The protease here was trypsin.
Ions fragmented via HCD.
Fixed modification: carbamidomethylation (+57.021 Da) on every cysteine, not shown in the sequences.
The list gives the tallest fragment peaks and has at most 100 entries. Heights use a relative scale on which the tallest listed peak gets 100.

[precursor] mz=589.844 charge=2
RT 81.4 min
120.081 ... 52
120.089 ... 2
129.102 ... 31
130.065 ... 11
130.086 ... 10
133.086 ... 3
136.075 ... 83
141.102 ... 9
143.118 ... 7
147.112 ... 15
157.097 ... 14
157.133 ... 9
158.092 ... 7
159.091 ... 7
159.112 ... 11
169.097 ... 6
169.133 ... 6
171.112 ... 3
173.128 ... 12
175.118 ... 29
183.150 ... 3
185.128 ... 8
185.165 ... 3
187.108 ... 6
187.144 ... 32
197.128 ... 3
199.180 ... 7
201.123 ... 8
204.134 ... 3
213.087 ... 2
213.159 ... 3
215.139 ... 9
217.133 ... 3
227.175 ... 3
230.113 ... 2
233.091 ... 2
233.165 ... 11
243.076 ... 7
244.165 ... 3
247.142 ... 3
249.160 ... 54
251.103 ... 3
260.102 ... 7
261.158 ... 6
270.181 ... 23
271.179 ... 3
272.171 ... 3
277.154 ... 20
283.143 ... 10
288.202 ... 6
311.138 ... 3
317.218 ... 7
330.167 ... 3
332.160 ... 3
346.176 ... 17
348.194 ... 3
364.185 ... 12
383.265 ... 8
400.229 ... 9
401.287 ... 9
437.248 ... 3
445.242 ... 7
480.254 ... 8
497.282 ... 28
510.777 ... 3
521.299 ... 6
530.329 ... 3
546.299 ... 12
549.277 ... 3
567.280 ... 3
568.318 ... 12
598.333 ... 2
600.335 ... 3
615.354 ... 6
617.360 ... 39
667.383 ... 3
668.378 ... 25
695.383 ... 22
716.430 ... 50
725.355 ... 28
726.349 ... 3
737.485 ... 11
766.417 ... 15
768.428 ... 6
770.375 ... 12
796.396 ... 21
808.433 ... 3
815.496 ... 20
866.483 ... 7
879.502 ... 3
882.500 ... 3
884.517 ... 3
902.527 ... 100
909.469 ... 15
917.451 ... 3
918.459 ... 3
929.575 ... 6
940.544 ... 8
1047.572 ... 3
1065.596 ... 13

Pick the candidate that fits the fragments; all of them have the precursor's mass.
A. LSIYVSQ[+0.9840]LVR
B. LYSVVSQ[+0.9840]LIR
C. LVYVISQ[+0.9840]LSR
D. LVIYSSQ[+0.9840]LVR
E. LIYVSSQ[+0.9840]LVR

B, LYSVVSQ[+0.9840]LIR.

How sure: almost certain
Matched peaks:
136.075,Imm-Y
158.092,y_1-NH3+
159.112,internal SV-CO
169.097,internal SV-H2O
175.118,y_1+
187.108,internal SV
199.180,internal LI-CO
227.175,internal LI
233.091,internal YS-H2O
249.160,a_2+
251.103,internal YS
271.179,y_2-NH3+
277.154,b_2+
288.202,y_2+
330.167,internal SQ[+0.9840]L
346.176,b_3-H2O+
364.185,b_3+
401.287,y_3+
445.242,b_4-H2O+
530.329,y_4+
600.335,y_5-NH3+
617.360,y_5+
716.430,y_6+
815.496,y_7+
884.517,y_8-H2O+
902.527,y_8+
1047.572,y_9-H2O+
1065.596,y_9+